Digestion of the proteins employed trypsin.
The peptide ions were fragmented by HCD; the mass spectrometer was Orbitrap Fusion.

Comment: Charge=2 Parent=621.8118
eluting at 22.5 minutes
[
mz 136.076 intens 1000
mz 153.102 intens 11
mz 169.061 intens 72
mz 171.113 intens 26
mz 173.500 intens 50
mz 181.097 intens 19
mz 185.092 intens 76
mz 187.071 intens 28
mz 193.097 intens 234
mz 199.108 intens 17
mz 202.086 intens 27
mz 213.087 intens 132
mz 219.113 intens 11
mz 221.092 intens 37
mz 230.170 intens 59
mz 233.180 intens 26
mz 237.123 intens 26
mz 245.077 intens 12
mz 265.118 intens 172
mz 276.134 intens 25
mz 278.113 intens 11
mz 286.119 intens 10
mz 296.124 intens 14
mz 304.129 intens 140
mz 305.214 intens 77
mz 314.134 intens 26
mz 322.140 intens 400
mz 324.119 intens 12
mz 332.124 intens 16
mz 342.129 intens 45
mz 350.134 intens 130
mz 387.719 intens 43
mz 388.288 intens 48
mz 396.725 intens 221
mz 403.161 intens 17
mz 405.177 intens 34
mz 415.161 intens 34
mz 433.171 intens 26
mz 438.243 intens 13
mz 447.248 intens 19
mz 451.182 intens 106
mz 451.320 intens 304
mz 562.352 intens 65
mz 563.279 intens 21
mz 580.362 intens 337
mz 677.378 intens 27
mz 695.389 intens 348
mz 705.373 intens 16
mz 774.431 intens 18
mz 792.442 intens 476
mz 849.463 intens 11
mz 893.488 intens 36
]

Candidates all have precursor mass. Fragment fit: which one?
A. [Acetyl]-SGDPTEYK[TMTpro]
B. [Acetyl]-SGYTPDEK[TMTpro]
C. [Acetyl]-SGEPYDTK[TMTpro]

Final answer: B, [Acetyl]-SGYTPDEK[TMTpro].

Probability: 0.99
Identified fragments: {"136.076": "Y immonium", "792.442": "y4", "322.140": "a3", "695.389": "y3", "580.362": "y2", "451.320": "y1", "193.097": "int. GY-CO", "396.725": "y4++", "265.118": "int. YT", "213.087": "int. PD", "350.134": "b3", "451.182": "b4", "305.214": "tag ion", "185.092": "int. PD-CO", "169.061": "b2-H2O", "562.352": "y2-H2O", "342.129": "int. PDE", "387.719": "y4-H2O++", "221.092": "int. GY", "893.488": "y5", "187.071": "b2", "677.378": "y3-H2O", "171.113": "int. TP-CO", "314.134": "int. TPD", "237.123": "int. YT-CO", "433.171": "b4-H2O", "447.248": "y5++", "181.097": "int. TP-H2O", "774.431": "y4-H2O", "199.108": "int. TP", "332.124": "b3-H2O", "296.124": "int. TPD-H2O", "438.243": "y5-H2O++", "245.077": "int. DE", "324.119": "int. PDE-H2O"}